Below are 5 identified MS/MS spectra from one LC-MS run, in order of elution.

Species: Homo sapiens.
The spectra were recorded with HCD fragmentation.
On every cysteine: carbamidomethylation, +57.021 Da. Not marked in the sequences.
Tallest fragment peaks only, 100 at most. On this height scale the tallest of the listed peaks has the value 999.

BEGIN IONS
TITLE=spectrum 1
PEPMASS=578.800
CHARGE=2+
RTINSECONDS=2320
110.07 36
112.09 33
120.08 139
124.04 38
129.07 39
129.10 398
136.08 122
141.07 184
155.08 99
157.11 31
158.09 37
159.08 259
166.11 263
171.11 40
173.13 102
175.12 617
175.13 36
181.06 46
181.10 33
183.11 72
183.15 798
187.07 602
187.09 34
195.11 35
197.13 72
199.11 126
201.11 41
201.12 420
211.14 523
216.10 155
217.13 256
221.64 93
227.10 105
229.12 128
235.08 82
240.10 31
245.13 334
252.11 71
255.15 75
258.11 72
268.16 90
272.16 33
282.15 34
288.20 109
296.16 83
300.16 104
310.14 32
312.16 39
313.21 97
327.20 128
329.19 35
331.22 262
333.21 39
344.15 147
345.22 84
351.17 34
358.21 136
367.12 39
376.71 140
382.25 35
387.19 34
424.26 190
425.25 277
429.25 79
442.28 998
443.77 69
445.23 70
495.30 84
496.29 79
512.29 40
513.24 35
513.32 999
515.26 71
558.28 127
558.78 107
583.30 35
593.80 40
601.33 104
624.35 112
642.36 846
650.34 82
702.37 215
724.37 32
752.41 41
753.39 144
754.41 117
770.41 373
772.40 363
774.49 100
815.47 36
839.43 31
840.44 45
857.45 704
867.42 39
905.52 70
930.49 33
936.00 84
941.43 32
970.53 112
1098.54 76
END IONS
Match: GELSQEAPGLR - 99%
Fragment assignments: 112.09 imm. R-NH3, 155.08 int(PG), 157.11 y1-H2O, 158.09 y1-NH3, 159.08 a2, 171.11 int(GL), 173.13 int(LS-CO), 175.12 y1, 183.11 int(LS-H2O), 187.07 b2, 201.12 int(LS), 216.10 int(SQ), 240.10 int(QE-H2O), 258.11 int(QE), 268.16 int(PGL), 272.16 a3, 282.15 b3-H2O, 288.20 y2, 300.16 b3, 345.22 y3, 376.71 y7-H2O 2+, 387.19 b4, 425.25 y4-NH3, 442.28 y4, 496.29 y5-NH3, 513.32 y5, 624.35 y6-H2O, 642.36 y6, 752.41 y7-H2O, 753.39 y7-NH3, 770.41 y7, 839.43 y8-H2O, 857.45 y8, 970.53 y9

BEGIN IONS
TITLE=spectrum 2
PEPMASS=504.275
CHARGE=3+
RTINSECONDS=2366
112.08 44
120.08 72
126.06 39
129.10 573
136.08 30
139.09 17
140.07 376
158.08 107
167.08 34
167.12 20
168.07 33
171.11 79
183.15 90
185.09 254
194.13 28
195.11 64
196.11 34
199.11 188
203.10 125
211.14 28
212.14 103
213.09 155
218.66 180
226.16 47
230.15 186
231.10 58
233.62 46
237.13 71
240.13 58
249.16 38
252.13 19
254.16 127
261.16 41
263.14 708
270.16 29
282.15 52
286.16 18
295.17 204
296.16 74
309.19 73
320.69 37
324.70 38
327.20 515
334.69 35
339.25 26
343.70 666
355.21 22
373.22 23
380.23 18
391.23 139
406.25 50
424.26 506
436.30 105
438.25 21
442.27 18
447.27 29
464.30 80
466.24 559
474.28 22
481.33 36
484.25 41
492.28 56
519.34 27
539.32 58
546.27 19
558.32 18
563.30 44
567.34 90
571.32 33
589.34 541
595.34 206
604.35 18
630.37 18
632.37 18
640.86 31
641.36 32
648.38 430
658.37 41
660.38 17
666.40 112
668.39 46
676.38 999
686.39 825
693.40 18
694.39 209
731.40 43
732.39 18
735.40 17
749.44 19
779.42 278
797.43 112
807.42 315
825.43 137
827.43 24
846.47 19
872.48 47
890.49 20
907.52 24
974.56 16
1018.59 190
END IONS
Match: ETPRPLMPPTKPF - 99%
Fragment assignments: 120.08 imm. F, 167.12 int(PP-CO), 171.11 int(TP-CO), 183.15 int(PL-CO), 195.11 int(PP), 199.11 int(TP), 203.10 a2, 211.14 int(PL), 212.14 int(TK-H2O), 213.09 b2-H2O, 226.16 int(KP), 230.15 int(TK), 231.10 b2, 233.62 b4-H2O 2+, 254.16 int(PR), 263.14 y2, 282.15 b5-H2O 2+, 286.16 y5-H2O 2+, 295.17 y5 2+, 296.16 int(PPT), 309.19 int(PTK-H2O), 327.20 int(PTK), 334.69 y6-H2O 2+, 343.70 y6 2+, 355.21 int(TPR), 373.22 y3-H2O, 391.23 y3, 424.26 int(PPTK), 464.30 int(PRPL), 466.24 b4-H2O, 484.25 b4, 492.28 y4, 563.30 b5-H2O, 571.32 y5-H2O, 589.34 y5, 595.34 int(PRPLM), 640.86 y11 2+, 641.36 y11 2+ 13C, 666.40 a6, 676.38 b6-H2O, 686.39 y6, 694.39 b6, 797.43 a7, 807.42 b7-H2O, 825.43 b7

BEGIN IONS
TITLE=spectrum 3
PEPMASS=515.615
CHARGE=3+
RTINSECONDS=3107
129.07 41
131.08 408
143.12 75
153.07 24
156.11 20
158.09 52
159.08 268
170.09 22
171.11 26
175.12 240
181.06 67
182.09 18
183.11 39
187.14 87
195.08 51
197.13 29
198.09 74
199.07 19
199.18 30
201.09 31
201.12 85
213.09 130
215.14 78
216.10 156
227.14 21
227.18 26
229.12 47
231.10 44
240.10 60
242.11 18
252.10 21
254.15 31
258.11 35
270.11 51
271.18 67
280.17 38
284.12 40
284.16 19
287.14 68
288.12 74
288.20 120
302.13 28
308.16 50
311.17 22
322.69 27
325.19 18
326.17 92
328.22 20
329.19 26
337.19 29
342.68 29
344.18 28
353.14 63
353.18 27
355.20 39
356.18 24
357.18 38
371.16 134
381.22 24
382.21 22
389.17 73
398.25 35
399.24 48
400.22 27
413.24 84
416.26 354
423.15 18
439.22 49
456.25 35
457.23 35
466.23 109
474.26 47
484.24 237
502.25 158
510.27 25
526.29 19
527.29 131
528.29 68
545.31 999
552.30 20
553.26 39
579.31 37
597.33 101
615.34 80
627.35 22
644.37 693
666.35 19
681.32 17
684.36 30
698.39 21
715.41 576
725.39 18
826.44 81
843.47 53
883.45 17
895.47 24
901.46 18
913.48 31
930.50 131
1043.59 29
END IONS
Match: SAETLLSQAVEQLR - 99%
Fragment assignments: 131.08 a2, 143.12 int(AV-CO), 158.09 y1-NH3, 159.08 b2, 171.11 int(AV), 175.12 y1, 183.11 int(LS-H2O), 187.14 int(TL-CO), 197.13 int(TL-H2O), 198.09 int(SQ-H2O), 199.18 int(LL-CO), 201.09 int(AE), 201.12 int(LS), 213.09 int(ET-H2O), 215.14 int(TL), 216.10 int(SQ), 227.18 int(LL), 229.12 int(VE), 231.10 int(ET), 240.10 int(EQ-H2O), 258.11 int(EQ), 270.11 b3-H2O, 271.18 y2-NH3, 284.12 int(AET-H2O), 287.14 int(SQA), 288.12 b3, 288.20 y2, 302.13 int(AET), 311.17 int(LSQ-H2O), 322.69 y5 2+, 326.17 int(ETL-H2O), 328.22 int(TLL), 329.19 int(LSQ), 344.18 int(ETL), 357.18 int(VEQ), 371.16 b4-H2O, 389.17 b4, 398.25 y3-H2O, 399.24 y3-NH3, 400.22 int(LSQA), 413.24 y7-H2O 2+, 416.26 y3, 474.26 a5, 484.24 b5-H2O, 502.25 b5, 527.29 y4-H2O, 545.31 y4, 597.33 b6-H2O, 615.34 b6, 627.35 y5-NH3, 644.37 y5, 684.36 b7-H2O, 698.39 y6-NH3, 715.41 y6, 826.44 y7-NH3, 843.47 y7, 883.45 b9-H2O, 901.46 b9, 913.48 y8-NH3, 930.50 y8, 1043.59 y9

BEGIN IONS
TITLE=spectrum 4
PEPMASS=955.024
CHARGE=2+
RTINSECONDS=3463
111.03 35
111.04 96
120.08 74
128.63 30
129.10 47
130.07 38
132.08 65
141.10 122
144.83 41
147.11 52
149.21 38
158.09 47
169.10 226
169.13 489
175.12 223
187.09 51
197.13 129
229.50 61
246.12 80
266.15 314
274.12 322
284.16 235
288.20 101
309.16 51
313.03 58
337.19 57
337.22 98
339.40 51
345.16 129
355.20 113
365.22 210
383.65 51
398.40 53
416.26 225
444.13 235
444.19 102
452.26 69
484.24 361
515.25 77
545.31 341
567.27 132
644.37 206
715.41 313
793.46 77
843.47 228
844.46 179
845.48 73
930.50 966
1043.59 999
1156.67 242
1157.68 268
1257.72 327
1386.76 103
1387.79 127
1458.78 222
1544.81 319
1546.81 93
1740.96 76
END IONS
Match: PAPVSAETLLSQAVEQLR - 99%
Fragment assignments: 141.10 a2, 158.09 y1-NH3, 169.10 b2, 169.13 int(PV-CO), 175.12 y1, 197.13 int(PV), 266.15 b3, 284.16 int(PVS), 288.20 y2, 337.22 a4, 355.20 int(APVS), 365.22 b4, 416.26 y3, 452.26 b5, 484.24 int(PVSAE), 545.31 y4, 644.37 y5, 715.41 y6, 843.47 y7, 930.50 y8, 1043.59 y9, 1156.67 y10, 1157.68 y10 13C, 1257.72 y11, 1386.76 y12, 1740.96 y16

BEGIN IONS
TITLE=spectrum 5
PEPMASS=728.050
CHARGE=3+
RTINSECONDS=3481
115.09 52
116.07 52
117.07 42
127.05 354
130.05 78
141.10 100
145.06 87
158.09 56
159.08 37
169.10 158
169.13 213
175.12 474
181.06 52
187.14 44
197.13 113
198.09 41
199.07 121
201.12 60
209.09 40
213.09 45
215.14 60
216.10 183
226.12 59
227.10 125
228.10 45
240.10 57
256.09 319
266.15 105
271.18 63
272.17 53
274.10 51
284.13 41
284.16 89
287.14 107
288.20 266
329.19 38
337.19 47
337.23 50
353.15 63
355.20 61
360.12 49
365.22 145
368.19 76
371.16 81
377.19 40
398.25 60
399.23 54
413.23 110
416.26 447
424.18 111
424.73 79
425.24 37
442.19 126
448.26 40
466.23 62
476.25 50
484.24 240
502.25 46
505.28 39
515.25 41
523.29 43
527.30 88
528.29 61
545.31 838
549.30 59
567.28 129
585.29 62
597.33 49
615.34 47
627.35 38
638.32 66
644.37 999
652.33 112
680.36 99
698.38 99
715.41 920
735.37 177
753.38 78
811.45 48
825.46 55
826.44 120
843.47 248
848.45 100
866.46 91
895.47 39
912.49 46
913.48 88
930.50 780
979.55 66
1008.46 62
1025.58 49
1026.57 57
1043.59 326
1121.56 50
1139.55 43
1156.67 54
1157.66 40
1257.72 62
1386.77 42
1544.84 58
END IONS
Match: GSEPAPVSAETLLSQAVEQLR - 99%
Fragment assignments: 117.07 a2, 127.05 b2-H2O, 141.10 int(PA-CO), 145.06 b2, 158.09 y1-NH3, 159.08 int(SA), 169.10 int(PA), 169.13 int(PV-CO), 175.12 y1, 187.14 int(TL-CO), 197.13 int(PV), 198.09 int(SQ-H2O), 201.12 int(LS), 209.09 int(EP-H2O), 215.14 int(TL), 216.10 int(SQ), 227.10 int(EP), 256.09 b3-H2O, 266.15 int(PAP), 271.18 y2-NH3, 274.10 b3, 284.16 int(PVS), 287.14 int(SQA), 288.20 y2, 329.19 int(LSQ), 353.15 b4-H2O, 355.20 int(APVS), 365.22 int(PAPV), 371.16 b4, 398.25 y3-H2O, 399.23 y3-NH3, 413.23 y7-H2O 2+, 416.26 y3, 424.18 b5-H2O, 442.19 b5, 484.24 int(PVSAE), 523.29 int(PAPVSA), 527.30 y4-H2O, 545.31 y4, 585.29 int(PVSAET), 627.35 y5-NH3, 638.32 b7, 644.37 y5, 698.38 y6-NH3, 715.41 y6, 825.46 y7-H2O, 826.44 y7-NH3, 843.47 y7, 912.49 y8-H2O, 913.48 y8-NH3, 930.50 y8, 1008.46 b11-H2O, 1025.58 y9-H2O, 1026.57 y9-NH3, 1043.59 y9, 1121.56 b12-H2O, 1156.67 y10, 1257.72 y11, 1386.77 y12, 1544.84 y14